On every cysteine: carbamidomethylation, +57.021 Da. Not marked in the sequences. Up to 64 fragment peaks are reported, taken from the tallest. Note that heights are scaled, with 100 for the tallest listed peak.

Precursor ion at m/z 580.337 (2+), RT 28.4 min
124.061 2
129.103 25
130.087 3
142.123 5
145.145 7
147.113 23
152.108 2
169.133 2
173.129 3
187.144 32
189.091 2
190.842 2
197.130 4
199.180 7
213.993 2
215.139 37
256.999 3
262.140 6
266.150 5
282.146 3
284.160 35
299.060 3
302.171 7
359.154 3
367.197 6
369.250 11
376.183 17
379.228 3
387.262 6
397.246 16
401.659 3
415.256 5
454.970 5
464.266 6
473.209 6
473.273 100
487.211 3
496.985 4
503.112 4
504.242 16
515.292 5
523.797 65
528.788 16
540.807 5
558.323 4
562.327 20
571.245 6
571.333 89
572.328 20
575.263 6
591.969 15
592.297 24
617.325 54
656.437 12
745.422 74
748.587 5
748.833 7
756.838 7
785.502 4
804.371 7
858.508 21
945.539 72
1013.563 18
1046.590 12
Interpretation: LTSIKIQNDK
Estimated confidence: very high, 99%
Calculated monoisotopic mass: 1158.6608 Da
Explained intensity: 76%
Bond coverage: 9 of 9
From protein: Receptor-type tyrosine-protein phosphatase alpha (PTPRA, P18433)
Measured neutral mass: 1158.659 Da
Order not shown by the fragments: none
Annotated peaks:
129.103: y1-18
130.087: y1-17
147.113: y1
187.144: a2
197.130: b2-18
215.139: b2
262.140: y2
284.160: b3-18
302.171: b3
359.154: y3-17
376.183: y3
387.262: a4
397.246: b4-18
415.256: b4
464.266: y8-18^2
473.273: y8^2
487.211: y4-17
504.242: y4
523.797: y9^2
571.333: parent-18^2
617.325: y5
656.437: b6
745.422: y6
858.508: y7
945.539: y8
1013.563: b9
1046.590: y9

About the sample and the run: The origin of the sample is Homo sapiens. Digestion was done with trypsin. Fragmentation mode: HCD.